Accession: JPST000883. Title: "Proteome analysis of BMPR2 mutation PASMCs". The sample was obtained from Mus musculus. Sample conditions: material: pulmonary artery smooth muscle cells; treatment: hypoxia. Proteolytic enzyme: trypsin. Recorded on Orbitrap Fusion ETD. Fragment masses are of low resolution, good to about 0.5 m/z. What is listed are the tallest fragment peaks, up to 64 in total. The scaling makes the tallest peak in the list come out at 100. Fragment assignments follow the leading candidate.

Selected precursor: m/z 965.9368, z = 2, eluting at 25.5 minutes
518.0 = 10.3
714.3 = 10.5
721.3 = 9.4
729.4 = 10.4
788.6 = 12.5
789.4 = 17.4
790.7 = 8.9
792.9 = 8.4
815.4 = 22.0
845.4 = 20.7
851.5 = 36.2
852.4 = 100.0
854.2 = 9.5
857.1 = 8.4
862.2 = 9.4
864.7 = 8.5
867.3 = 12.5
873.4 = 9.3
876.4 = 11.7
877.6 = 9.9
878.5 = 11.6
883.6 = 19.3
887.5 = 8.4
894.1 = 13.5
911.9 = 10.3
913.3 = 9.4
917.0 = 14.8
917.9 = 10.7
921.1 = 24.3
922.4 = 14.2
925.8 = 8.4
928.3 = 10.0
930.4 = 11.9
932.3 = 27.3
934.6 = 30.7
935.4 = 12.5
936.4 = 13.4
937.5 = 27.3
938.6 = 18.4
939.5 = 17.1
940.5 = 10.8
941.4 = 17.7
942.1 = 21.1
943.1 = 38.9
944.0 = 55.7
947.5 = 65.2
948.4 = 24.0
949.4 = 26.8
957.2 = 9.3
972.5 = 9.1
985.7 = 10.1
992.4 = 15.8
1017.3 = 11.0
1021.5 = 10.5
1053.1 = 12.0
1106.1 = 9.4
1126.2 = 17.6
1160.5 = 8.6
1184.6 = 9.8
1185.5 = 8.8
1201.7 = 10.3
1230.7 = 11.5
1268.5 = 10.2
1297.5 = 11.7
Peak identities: y9+ 972.5, y11+ 1160.5, y12+ 1297.5, y16++ 894.1, b11+ 1184.6, y7-H2O+ 729.4, b9-H2O+ 941.4, p-H2O++ 957.2, b11+ M+1 1185.5
Match: SGAC[Carbamidomethyl]EEHSTPQAGEVMLK (confidence 90%)
Molecular formula: C78H127N23O30S2 | Monoisotopic mass: 1929.8561 Da | Precursor error: +1.5 ppm | Matched intensity: 9% | Cleavages seen: 5 of 17 | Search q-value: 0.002 | From protein: Copper-transporting ATPase 1 (Atp7a, Q64430) | Species: Mus musculus | Measured neutral mass: 1929.859 Da | Stretches of unproven order: S1-G2, A3-E6, S8-T9, P10-Q11, A12-K18